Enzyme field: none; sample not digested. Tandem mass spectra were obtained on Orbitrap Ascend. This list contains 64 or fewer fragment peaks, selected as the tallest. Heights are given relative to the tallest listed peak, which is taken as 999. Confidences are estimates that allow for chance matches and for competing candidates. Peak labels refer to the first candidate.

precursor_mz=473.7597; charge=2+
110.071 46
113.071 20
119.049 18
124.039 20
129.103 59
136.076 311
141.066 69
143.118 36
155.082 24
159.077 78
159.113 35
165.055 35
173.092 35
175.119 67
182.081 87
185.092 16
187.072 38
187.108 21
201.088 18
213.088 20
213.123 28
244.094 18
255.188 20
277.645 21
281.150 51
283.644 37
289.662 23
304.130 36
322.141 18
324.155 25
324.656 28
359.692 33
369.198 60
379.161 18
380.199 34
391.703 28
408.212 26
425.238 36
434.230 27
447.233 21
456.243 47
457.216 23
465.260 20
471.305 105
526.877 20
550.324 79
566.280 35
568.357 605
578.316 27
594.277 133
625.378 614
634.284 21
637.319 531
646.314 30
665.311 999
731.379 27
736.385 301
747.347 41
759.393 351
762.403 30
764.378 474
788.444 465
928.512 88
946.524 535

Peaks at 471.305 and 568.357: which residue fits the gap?
Here the gap is 97.052, a match for proline (P) with its residue mass of 97.053.

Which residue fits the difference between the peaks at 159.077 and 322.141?
gap=163.064; residue=tyrosine (Y); residue mass=163.063

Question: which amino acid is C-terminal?
It is arginine (R).

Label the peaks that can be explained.
625.378 y6; 568.357 y5; 788.444 y7; 136.076 Y immonium; 471.305 y4; 159.077 b2; 141.066 b2-H2O; 175.119 y1; 304.130 b3-H2O; 379.161 b4; 322.141 b3

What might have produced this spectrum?
GTYGPPAKR (99%)
Likely interfering peptide: GEGGRHAVY, charge 2, m/z 473.23; its peaks: 182.081 y1; 187.072 b2; 244.094 b3; 281.150 y2; 457.216 b5; 594.277 b6; 665.311 b7; 759.393 y7; 764.378 b8